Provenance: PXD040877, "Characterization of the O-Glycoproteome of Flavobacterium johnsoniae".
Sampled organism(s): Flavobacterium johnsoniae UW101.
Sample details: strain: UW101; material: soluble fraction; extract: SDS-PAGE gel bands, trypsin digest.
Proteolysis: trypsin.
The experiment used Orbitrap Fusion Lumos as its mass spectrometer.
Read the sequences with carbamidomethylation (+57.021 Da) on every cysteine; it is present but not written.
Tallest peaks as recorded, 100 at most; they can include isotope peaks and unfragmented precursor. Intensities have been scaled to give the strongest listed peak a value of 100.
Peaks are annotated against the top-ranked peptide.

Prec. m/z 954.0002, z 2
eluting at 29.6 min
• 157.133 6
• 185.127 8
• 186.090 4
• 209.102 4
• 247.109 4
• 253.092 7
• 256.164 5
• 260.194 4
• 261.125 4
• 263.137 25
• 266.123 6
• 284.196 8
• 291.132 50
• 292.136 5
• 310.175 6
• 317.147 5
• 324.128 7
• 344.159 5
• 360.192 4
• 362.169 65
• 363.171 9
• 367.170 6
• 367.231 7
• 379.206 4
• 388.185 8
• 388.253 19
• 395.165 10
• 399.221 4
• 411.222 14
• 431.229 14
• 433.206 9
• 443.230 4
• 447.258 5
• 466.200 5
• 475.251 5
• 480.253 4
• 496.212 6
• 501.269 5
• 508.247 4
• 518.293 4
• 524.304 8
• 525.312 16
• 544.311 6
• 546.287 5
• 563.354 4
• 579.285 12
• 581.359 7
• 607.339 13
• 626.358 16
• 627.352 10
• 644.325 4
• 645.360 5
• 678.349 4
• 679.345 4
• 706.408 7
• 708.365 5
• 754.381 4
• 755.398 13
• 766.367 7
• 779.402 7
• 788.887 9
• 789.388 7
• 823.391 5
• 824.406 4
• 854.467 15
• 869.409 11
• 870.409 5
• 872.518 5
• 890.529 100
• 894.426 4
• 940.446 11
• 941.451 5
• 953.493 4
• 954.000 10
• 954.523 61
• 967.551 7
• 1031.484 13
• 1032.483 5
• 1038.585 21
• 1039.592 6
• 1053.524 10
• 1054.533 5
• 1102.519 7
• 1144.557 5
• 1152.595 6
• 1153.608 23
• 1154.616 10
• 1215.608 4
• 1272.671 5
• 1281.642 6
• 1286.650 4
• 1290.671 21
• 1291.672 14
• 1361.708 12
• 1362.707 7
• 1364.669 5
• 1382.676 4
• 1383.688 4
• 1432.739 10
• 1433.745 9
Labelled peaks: {"362.169": "b3+", "291.132": "b2+", "263.137": "a2+", "1153.608": "y11+", "1038.585": "y10+", "1290.671": "y12+", "388.253": "y4+", "525.312": "y5+", "626.358": "y6+", "854.467": "y8+", "1291.672": "y12+ iso1", "755.398": "y7+", "1361.708": "y13+", "940.446": "b9+", "869.409": "b8+", "1053.524": "b10+", "1154.616": "y11+ iso1", "395.165": "internal AAHD", "954.000": "parent++", "1432.739": "y14+", "1433.745": "y14+ iso1", "788.887": "b15++", "363.171": "b3+ iso1", "284.196": "internal AIV", "185.127": "internal AL", "324.128": "internal AHD", "789.388": "b15++ iso1", "1362.707": "y13+ iso1", "253.092": "internal HD", "967.551": "y9+", "1152.595": "b11+", "266.123": "internal HGA", "1281.642": "b12+", "1039.592": "y10+ iso1", "367.170": "internal THGA", "157.133": "internal AL-CO", "256.164": "internal ALA", "292.136": "b2+ iso1", "708.365": "y14-NH3++", "475.251": "b4+", "870.409": "b8+ iso1", "1272.671": "y12-H2O+", "546.287": "b5+", "1364.669": "b13-H2O+", "1054.533": "b10+ iso1", "941.451": "b9+ iso1", "447.258": "a4+", "344.159": "b3-H2O+", "399.221": "internal E[+14.0157]ALA", "379.206": "internal HGAL", "1383.688": "b13+ iso1", "260.194": "y2+", "209.102": "internal AH", "824.406": "b16++", "754.381": "b7+", "518.293": "a5+", "1382.676": "b13+"}
Possible peptides: {"FE[+14.0157]ALAAHDAIVETHGALK": "very likely, 90%"}
Theoretical neutral mass: 1905.9949 Da
Explained intensity: 58%
Cleavages seen: 15 of 17
Protein match: Fumarate hydratase class II (fumC, A5FAJ1)
Precursor neutral mass: 1905.986 Da
Order not fixed by the main ion series: F1-E2, L17-K18